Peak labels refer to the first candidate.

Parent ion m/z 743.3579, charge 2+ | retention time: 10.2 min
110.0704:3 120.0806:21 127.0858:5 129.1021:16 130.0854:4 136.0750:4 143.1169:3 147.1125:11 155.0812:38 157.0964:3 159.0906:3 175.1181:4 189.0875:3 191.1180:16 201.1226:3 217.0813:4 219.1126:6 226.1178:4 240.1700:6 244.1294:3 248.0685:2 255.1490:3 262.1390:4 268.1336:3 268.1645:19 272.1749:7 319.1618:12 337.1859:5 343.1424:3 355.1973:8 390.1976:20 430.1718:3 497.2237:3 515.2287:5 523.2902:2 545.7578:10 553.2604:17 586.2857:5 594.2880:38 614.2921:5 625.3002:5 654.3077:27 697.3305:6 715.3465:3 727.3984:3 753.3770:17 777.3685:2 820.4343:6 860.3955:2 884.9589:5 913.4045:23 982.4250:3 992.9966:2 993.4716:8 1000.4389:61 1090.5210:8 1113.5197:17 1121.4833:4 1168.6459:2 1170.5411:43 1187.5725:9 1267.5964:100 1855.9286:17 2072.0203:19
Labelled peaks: 120.0806 immonium F, 127.0858 PG-CO internal, 129.1021 y1-H2O, 130.0854 y1-NH3, 136.0750 immonium Y, 147.1125 y1, 155.0812 PG internal, 191.1180 a2, 201.1226 LS internal, 219.1126 b2, 226.1178 APG internal, 244.1294 y2-H2O, 248.0685 SC(cam) internal, 262.1390 y2, 268.1645 PGL internal, 319.1618 y3, 355.1973 PGLS internal, 390.1976 y4, 515.2287 PGLSC(cam) internal, 553.2604 y5, 614.2921 PGLSC(cam)V internal, 625.3002 y12-H2O++, 654.3077 y6, 753.3770 y7, 913.4045 y8, 982.4250 y9-H2O, 1000.4389 y9, 1113.5197 y10, 1170.5411 y11, 1267.5964 y12
Best candidate: FAPGLSC(cam)VTYAGDK (secure)
PTMs: carbamidomethylation on C7
Molecular formula: C66H100N16O21S
Calculated monoisotopic mass: 1484.6970 Da
Mass error: +2.9 ppm
Intensity explained: 71%
Backbone bonds with an ion: 12 of 13
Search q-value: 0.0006
Neutral mass: 1484.701 Da

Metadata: The protease used was trypsin. Source instrument: Orbitrap Fusion Lumos.